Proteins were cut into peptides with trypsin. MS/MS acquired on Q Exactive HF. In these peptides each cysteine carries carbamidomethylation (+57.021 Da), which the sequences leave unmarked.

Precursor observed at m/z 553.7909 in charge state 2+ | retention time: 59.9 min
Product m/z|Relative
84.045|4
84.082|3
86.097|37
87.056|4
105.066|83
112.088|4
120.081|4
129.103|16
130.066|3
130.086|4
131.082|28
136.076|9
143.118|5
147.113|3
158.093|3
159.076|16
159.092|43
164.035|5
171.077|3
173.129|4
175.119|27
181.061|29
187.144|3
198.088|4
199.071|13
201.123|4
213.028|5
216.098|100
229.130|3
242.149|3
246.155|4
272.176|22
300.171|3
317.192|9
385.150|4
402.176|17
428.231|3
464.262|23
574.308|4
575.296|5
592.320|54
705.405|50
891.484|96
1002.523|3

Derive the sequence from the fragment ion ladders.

Precursor neutral mass is 1105.567 Da (m/z 553.7909, charge state 2+).

y series, C-terminal residue first, counted from water plus a proton (19.018):
y1 175.119: +156.101 = R
y2 246.155: +71.036 = A
y3 317.192: +71.037 = A
y4 464.262: +147.070 = F
y5 592.320: +128.058 = Q
y6 705.405: +113.085 = L/I
y7 891.484: +186.079 = W
Final y -> MH+: 215.09 = a gap that may be N + T, or Q + S (this step gives no order)

b series, read from the N-terminus, beginning at a proton (1.007):
b2 216.098: +215.091 = a gap that may be N + T, or Q + S (this step gives no order)
b3 402.176: +186.078 = W

These singly charged ions give only part of the sequence: (215.091 Da)WLQFAAR. Each L may be isoleucine.

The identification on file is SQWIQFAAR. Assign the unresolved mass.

- SQ: calculated 215.091, observed 215.091
Peptide mass: 1105.567 Da (calculated).

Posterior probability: 99%
Labelled peaks:
* 175.12 = y1
* 246.16 = y2
* 317.19 = y3
* 464.26 = y4
* 592.32 = y5
* 705.41 = y6
* 891.48 = y7
* 216.10 = b2
* 402.18 = b3
* 158.09 = y1-NH3
* 229.13 = y2-NH3
* 575.30 = y5-NH3
* 1002.52 = y8-NH3
* 198.09 = b2-H2O
* 199.07 = b2-NH3
* 385.15 = b3-NH3
* 242.15 = IQ internal
* 272.18 = WI-CO internal
* 300.17 = WI internal
* 428.23 = QWI internal
* 84.05 = Imm-Q-NH3
* 86.10 = Imm-L/I
* 112.09 = Imm-R-NH3
* 120.08 = Imm-F
* 159.09 = Imm-W